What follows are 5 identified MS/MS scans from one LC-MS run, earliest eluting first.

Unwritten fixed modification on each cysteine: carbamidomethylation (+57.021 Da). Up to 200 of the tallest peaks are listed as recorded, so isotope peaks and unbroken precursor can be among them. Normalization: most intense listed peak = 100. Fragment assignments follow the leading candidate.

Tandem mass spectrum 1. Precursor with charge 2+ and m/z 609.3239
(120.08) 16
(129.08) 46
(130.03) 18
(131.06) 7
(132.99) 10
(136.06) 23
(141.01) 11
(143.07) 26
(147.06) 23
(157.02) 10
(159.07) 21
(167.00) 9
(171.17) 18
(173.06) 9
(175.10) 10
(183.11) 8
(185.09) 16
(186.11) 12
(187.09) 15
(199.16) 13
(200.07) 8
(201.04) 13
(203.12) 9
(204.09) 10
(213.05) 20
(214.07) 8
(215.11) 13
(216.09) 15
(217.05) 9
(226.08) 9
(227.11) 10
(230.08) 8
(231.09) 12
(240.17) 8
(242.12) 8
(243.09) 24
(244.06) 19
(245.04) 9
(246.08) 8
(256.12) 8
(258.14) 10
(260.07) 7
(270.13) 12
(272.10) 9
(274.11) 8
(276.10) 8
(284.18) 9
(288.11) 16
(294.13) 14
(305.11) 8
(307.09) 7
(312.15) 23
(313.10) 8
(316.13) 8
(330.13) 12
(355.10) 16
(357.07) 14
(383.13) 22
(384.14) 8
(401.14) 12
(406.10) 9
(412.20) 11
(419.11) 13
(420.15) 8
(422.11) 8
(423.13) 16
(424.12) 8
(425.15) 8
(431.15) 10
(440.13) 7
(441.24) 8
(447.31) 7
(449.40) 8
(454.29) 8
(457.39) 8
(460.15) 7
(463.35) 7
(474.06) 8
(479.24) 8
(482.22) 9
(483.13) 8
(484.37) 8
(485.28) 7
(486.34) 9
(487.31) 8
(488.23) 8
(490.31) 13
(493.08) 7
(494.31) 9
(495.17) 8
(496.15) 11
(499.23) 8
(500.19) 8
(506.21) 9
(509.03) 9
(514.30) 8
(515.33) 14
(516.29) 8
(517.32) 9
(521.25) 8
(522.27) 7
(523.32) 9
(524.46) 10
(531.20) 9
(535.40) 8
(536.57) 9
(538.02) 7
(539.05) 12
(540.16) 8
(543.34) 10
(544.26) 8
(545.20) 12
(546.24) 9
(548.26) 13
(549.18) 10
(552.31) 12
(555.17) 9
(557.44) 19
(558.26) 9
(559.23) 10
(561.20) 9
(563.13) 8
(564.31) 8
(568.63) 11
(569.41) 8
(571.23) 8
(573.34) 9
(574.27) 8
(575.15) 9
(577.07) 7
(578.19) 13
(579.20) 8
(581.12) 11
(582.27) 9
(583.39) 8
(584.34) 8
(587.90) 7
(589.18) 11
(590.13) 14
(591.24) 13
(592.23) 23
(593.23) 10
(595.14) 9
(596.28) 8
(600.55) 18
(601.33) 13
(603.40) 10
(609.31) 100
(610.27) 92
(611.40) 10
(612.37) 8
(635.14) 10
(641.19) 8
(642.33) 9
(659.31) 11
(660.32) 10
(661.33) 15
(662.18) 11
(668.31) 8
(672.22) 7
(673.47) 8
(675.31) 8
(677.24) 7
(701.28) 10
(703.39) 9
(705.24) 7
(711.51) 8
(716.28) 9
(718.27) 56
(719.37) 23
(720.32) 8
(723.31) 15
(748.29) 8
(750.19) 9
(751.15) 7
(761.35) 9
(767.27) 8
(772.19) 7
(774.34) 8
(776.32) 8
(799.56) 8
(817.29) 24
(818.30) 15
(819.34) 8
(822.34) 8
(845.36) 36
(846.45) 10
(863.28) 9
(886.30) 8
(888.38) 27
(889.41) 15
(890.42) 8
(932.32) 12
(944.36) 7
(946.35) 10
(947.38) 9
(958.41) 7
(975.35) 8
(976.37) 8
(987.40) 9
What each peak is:
718.27  y7
129.08  y1-H2O
888.38  y9
817.29  y8
719.37  y7 isotope
147.06  y1
312.15  b3-H2O
383.13  b4-H2O
213.05  b2-H2O
600.55  prec-H2O++
889.41  y9 isotope
818.30  y8 isotope
661.33  y6
419.11  y4
548.26  y5
330.13  b3
401.14  b4
231.09  b2
204.09  y2
482.22  b5-H2O
987.40  y10
384.14  b4-H2O isotope
305.11  y3
500.19  b5
Sequences that fit:
#1 ETVAVGLENTGK	99%
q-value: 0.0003

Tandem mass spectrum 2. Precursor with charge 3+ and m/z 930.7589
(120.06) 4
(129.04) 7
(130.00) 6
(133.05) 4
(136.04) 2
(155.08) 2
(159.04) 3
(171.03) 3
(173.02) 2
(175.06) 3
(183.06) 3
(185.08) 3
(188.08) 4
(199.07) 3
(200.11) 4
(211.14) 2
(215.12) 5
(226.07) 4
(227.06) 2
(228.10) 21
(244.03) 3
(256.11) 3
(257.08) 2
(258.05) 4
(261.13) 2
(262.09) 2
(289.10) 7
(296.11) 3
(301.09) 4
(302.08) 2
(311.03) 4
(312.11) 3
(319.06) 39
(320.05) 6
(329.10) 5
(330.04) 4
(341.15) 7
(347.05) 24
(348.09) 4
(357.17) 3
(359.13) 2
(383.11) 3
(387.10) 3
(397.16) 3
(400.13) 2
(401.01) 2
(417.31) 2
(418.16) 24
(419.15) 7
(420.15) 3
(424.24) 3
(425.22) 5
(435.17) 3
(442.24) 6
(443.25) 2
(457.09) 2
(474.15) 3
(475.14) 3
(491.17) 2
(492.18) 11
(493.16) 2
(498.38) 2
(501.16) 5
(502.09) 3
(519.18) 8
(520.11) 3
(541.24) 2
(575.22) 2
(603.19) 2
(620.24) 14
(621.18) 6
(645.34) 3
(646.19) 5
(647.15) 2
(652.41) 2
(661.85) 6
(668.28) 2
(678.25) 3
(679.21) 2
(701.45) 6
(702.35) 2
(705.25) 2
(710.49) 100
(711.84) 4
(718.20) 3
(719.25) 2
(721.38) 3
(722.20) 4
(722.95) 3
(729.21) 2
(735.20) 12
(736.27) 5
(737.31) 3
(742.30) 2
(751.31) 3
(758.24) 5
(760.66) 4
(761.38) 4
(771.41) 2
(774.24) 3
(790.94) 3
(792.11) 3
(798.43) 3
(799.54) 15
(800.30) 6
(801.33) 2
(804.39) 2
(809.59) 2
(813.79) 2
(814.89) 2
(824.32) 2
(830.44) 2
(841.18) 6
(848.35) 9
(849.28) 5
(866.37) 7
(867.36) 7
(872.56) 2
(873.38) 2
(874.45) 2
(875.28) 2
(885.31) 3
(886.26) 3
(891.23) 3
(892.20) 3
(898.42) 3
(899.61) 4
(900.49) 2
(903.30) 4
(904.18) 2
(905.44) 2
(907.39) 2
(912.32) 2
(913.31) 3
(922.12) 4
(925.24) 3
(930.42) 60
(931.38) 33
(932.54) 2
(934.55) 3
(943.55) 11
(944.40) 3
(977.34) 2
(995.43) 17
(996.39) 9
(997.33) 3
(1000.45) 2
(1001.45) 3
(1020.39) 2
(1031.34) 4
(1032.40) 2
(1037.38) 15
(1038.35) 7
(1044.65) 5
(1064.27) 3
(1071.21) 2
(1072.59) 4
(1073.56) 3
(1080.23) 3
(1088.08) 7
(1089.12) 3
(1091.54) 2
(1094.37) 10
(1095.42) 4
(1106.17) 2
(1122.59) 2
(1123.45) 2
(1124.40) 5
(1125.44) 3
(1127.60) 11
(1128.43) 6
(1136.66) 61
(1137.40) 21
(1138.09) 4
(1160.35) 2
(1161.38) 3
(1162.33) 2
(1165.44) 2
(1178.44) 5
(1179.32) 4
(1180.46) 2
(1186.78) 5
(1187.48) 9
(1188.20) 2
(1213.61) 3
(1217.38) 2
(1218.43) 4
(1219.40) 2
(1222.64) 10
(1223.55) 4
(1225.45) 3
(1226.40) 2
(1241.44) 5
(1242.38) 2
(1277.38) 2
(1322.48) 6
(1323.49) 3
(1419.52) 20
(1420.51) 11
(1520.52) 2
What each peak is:
1136.66  y20++
319.06  a2
418.16  b3 or y3-NH3
347.05  b2
995.43  y8
620.24  y5
735.20  y6
1127.60  y20-H2O++
943.55  y16++
492.18  y4
1094.37  y9
1222.64  y22++
996.39  y8 isotope
1187.48  y21++
848.35  y7
519.18  b4
621.18  y5 isotope
736.27  y6 isotope
849.28  y7 isotope
1095.42  y9 isotope
120.06  immonium F
520.11  b4 isotope
159.04  immonium W
435.17  y3
493.16  y4 isotope
Sequences that fit:
#1 CWATPSSDSGDKEQFVFIDKGCQK	99%
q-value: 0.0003

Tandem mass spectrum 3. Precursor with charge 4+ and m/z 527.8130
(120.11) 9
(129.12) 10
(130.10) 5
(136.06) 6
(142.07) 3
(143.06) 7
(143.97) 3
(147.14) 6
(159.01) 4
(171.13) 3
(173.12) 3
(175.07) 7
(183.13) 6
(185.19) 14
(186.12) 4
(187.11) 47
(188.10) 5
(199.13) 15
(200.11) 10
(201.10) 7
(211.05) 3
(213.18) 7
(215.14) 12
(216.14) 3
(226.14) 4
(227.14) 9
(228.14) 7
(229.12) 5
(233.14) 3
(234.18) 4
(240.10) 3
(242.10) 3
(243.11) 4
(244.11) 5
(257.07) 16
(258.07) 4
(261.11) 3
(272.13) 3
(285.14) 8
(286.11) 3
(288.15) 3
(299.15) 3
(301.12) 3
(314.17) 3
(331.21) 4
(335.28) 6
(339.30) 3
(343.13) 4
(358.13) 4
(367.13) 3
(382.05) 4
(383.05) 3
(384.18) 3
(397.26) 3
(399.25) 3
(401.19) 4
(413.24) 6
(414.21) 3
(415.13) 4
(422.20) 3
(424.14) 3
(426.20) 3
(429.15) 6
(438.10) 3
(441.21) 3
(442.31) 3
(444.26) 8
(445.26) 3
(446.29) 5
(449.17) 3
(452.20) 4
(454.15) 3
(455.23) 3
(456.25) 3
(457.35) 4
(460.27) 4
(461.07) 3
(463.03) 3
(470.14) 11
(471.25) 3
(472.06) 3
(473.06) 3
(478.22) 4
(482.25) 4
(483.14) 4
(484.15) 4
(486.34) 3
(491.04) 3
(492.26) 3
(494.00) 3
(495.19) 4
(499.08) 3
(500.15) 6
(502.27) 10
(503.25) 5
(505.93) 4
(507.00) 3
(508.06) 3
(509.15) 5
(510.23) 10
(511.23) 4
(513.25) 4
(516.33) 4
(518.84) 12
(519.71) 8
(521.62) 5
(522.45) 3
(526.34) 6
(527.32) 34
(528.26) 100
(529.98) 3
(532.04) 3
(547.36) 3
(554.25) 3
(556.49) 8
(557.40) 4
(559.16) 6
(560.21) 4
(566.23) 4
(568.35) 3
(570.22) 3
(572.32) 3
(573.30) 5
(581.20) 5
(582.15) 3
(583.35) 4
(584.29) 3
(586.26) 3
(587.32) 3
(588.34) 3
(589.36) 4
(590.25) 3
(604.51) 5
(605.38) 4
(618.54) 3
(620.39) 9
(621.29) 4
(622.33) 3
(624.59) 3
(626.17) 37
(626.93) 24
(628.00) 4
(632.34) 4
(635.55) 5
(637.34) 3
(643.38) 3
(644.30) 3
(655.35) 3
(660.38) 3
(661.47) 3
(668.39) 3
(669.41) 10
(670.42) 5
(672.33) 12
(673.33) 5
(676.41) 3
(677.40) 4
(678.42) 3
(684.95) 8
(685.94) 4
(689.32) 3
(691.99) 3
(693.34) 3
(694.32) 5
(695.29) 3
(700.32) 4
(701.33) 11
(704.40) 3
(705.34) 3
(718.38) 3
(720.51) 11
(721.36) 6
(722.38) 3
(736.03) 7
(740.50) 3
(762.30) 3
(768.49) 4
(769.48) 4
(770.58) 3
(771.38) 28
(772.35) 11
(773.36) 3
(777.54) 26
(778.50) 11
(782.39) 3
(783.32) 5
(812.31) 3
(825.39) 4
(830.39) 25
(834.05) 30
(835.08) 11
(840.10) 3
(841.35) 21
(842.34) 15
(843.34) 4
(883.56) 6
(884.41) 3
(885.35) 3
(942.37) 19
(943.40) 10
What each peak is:
187.11  a2
834.05  y15++
777.54  y14++
215.14  b2
720.51  b13++ or y13++
669.41  y6 or b6
120.11  immonium F
444.26  y4
684.95  y12++
147.14  y1
883.56  y16++
635.55  y11++
343.13  b3
234.18  y2
445.26  y4 isotope
572.32  y5
740.50  b7
Sequences that fit:
#1 TIQVLNAVRPAFEPKPLSK	99%
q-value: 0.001

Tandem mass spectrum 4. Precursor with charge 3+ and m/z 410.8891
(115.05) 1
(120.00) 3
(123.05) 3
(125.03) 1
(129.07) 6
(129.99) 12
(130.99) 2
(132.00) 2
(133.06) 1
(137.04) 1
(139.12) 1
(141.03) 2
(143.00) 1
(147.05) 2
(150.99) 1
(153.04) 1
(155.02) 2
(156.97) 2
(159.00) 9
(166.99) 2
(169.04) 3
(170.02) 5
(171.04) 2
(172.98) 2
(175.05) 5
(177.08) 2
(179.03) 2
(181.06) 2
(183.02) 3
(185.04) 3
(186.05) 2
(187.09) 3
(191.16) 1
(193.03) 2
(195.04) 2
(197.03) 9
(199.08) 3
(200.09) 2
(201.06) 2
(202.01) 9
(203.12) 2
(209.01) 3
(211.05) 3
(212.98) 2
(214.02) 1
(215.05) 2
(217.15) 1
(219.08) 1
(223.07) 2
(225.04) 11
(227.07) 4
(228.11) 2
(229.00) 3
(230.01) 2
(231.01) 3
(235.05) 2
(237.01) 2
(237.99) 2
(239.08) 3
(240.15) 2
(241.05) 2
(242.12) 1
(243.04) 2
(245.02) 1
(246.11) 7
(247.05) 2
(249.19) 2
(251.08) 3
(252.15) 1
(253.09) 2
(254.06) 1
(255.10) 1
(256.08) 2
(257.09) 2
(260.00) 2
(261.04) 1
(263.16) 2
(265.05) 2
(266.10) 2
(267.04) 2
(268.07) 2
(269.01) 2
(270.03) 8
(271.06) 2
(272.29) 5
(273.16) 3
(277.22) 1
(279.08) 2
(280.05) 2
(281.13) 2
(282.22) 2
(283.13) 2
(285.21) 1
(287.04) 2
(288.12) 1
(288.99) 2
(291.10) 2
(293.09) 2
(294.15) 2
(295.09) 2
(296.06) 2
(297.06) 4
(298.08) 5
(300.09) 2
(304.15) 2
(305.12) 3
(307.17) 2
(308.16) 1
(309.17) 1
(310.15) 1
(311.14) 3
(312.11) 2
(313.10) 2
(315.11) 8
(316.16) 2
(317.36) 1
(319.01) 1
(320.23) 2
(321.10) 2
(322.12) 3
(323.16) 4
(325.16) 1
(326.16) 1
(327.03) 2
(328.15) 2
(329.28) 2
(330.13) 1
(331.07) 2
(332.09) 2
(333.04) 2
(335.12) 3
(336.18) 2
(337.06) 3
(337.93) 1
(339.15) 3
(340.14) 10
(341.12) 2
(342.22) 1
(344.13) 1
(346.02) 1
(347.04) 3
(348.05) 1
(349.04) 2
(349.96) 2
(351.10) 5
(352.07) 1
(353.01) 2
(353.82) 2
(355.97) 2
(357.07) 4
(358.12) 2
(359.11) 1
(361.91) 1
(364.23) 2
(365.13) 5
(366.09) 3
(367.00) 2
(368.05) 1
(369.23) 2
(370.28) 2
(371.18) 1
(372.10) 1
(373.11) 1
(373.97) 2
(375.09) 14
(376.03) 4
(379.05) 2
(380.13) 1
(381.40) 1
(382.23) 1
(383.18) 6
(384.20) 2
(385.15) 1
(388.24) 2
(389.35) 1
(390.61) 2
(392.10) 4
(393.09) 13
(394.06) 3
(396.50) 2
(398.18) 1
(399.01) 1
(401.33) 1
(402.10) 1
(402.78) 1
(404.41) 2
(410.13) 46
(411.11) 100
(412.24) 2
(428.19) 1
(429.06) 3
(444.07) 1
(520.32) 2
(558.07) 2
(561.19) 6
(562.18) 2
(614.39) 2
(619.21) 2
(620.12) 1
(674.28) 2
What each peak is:
375.09  y3
159.00  immonium W
202.01  b2
315.11  b3
246.11  y2
561.19  y4
175.05  y1
376.03  y3 isotope
562.18  y4 isotope
674.28  y5
428.19  b4
Sequences that fit:
#1 SNLLELWEAR	98%
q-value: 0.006

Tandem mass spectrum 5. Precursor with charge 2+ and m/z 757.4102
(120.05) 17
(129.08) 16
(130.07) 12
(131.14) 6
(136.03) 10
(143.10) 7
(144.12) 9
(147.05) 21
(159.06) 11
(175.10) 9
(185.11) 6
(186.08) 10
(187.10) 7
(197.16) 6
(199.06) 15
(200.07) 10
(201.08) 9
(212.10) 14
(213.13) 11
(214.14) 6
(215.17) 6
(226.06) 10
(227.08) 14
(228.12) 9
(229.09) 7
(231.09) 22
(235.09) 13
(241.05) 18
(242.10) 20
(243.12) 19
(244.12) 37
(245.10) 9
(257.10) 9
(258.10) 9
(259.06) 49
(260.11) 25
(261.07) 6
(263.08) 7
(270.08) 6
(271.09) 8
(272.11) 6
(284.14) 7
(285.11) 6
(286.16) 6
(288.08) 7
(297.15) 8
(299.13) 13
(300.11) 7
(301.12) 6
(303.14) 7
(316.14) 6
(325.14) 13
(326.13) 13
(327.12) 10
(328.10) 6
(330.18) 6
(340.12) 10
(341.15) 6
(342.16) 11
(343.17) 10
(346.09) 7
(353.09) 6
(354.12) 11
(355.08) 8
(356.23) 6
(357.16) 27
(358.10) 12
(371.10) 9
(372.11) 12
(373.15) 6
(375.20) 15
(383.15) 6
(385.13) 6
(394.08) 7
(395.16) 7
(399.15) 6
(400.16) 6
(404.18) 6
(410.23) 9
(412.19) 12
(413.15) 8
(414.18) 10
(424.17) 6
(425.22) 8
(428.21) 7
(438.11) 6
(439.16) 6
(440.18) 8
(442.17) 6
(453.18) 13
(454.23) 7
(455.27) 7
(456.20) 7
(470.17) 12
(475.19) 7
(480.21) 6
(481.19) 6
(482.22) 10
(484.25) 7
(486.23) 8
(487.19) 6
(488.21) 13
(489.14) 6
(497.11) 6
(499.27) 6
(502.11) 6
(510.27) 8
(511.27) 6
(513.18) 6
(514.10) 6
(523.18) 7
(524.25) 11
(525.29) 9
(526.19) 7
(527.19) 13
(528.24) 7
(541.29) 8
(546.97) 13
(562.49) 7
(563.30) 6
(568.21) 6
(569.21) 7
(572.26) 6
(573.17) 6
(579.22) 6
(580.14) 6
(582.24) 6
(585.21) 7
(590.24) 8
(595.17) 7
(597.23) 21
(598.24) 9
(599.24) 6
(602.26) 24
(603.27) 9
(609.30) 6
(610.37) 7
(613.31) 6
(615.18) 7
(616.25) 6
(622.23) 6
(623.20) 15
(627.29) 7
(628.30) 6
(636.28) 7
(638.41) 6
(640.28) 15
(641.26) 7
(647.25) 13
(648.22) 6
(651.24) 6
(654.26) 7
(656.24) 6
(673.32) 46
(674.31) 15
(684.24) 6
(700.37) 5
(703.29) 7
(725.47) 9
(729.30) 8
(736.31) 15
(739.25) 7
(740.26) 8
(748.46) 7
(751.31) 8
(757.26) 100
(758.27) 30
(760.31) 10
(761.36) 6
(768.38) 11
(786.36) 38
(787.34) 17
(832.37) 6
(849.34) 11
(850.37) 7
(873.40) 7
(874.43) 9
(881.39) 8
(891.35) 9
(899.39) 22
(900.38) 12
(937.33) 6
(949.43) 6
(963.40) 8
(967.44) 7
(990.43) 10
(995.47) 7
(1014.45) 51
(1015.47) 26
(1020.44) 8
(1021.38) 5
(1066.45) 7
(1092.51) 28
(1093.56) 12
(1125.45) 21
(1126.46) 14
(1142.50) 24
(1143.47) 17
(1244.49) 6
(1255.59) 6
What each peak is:
1014.45  y9
259.06  b2
673.32  y6
786.36  y7
1015.47  y9 isotope
602.26  y5
1142.50  y10
231.09  a2
899.39  y8
147.05  y1
597.23  b5-H2O
242.10  y2-H2O
241.05  b2-H2O
787.34  y7 isotope
1143.47  y10 isotope
129.08  y1-H2O
674.31  y6 isotope
375.20  y3
488.21  y4
900.38  y8 isotope
372.11  b3
354.12  b3-H2O
603.27  y5 isotope
615.18  b5
748.46  prec-H2O++
1255.59  y11
Sequences that fit:
#1 EEIQDLLANLDLK	99%
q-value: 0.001

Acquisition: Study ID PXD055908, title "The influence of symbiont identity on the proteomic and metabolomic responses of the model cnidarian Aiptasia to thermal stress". The material is from Exaiptasia diaphana. Sample conditions: material: host tissue fraction (symbionts removed). The enzyme used for digestion was trypsin. Acquisition details: instrument Orbitrap Fusion Lumos, fragmentation HCD. Fragment tolerance: 0.5 m/z.